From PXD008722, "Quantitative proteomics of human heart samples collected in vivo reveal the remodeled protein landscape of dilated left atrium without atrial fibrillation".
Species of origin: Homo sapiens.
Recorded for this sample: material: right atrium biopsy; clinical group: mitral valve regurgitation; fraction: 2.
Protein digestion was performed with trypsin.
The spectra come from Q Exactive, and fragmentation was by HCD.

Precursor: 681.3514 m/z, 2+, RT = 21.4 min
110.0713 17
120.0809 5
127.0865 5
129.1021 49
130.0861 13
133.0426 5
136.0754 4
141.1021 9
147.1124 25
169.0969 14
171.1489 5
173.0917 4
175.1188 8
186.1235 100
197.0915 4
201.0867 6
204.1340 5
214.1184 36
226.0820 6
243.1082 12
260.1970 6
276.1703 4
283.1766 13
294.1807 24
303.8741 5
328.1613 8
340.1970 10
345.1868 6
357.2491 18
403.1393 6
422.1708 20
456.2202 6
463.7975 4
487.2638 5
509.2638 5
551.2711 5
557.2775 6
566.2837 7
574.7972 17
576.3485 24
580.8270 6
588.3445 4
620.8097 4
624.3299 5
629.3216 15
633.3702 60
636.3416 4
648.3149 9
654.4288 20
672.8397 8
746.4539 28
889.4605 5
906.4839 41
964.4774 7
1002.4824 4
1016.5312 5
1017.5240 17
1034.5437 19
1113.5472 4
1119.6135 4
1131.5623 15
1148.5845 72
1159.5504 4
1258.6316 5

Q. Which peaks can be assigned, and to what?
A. 147.1124 = y1+; 294.1807 = y2+; 576.3485 = y5+; 633.3702 = y6+; 746.4539 = y7+; 906.4839 = y8+; 1034.5437 = y9+; 1148.5845 = y10+; 574.7972 = y10++; 624.3299 = y11++; 214.1184 = b2+; 328.1613 = b3+; 456.2202 = b4+; 129.1021 = y1-H2O+; 130.0861 = y1-NH3+; 276.1703 = y2-H2O+; 889.4605 = y8-NH3+; 1017.5240 = y9-NH3+; 509.2638 = y9-NH3++; 1131.5623 = y10-NH3+; 566.2837 = y10-NH3++; 197.0915 = b2-NH3+; 186.1235 = a2+; 672.8397 = precursor-NH3++; 243.1082 = int(NQ); 283.1766 = int(PGK); 340.1970 = int(GPGK); 403.1393 = int(NQC[Carbamidomethyl]); 120.0809 = F immonium; 133.0426 = C(cam) immonium

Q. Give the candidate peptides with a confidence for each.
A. NVNQC[Carbamidomethyl]LGPGKFK, confident, 99%

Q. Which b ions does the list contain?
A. b2, b3 and b4.

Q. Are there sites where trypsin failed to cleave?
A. Number missed: 1, directly after K10.

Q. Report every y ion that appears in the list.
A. y1, y2, y5, y6, y7, y8, y9, y10 and y11.

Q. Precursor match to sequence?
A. Error -2.9 ppm vs. calculated m/z 681.3534.